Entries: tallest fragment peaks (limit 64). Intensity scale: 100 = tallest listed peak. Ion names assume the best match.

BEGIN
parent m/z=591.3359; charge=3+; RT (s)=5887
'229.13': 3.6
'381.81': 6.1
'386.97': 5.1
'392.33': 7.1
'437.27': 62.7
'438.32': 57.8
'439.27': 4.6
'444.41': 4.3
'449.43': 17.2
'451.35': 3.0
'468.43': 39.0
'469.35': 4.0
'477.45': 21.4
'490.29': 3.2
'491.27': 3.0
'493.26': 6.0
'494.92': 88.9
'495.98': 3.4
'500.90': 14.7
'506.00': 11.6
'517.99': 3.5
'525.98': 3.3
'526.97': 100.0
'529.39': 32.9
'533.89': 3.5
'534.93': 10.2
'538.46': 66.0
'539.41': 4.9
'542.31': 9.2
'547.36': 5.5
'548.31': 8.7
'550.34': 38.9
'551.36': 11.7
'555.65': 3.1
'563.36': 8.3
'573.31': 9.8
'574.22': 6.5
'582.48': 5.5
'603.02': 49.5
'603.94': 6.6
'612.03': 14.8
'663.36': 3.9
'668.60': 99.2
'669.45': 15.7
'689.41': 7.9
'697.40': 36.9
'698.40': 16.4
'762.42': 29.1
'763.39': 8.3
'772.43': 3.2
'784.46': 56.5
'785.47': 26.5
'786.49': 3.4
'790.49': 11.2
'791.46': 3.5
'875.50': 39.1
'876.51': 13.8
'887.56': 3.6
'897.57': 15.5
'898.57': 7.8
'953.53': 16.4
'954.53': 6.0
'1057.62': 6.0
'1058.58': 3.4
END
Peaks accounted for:
437.27,y4
550.34,y5 +L
697.40,y6 +F
784.46,y7 +S
897.57,y8 +I
449.43,y8++
506.00,y9++ +L
548.31,b2 +[TMTpro]-QD
663.36,b3 +D
762.42,b4 +V
875.50,b5 +L
494.92,b6++ +I
538.46,b7++ +S
612.03,b8++ +F
668.60,b9++ +L
1057.62,b7-H2O
529.39,b7-H2O++
603.02,b8-H2O++
551.36,y5 13C
698.40,y6 13C
763.39,b4 13C
785.47,y7 13C
876.51,b5 13C
898.57,y8 13C
Shortlist:
* [TMTpro]-QDDVLISFLPLAH | 99%
Modified residues: a TMTpro tag on the N-terminus
Precursor mass error: +1.0 ppm
Protein match: Long-chain-fatty-acid--CoA ligase 6 (ACSL6, Q9UKU0)
Observed mass: 1770.986 Da
Cleavage: one end was not made by the enzyme
Order not fixed by the main ion series: Q1-D2, P10-H13

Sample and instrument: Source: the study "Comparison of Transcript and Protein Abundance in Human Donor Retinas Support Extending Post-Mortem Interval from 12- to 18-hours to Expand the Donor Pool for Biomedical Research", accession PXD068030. Derived from Homo sapiens. The protease used was trypsin. Instrument: Orbitrap Eclipse (fragmentation by CID). Expect fragment mass errors of up to 0.5 m/z.